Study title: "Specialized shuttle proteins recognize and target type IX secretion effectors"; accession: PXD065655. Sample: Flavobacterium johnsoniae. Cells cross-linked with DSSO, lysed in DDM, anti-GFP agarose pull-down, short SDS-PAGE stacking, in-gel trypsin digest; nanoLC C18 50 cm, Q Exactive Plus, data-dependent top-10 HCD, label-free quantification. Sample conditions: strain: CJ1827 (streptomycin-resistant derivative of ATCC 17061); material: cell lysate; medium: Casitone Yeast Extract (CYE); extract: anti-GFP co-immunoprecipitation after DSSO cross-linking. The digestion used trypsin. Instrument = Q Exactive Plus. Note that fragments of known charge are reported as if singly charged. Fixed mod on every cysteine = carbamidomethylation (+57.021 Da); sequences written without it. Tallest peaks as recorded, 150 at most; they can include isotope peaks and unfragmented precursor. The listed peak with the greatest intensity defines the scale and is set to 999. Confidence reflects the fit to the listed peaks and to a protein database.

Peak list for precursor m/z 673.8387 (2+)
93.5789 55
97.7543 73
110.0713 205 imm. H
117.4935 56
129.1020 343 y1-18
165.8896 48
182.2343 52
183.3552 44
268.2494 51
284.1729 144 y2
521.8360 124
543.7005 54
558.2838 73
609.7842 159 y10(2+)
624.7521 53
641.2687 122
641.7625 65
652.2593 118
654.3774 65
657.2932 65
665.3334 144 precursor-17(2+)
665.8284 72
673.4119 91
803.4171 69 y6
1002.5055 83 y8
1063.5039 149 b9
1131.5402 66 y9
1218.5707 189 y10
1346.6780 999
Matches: {"KSEAQYVQEHK": "99%"}
Bond coverage: 5 of 10 | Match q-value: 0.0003 | Taxon: Flavobacterium johnsoniae | Residues the ladder does not order: A4-Q5, Y6-E9, H10-K11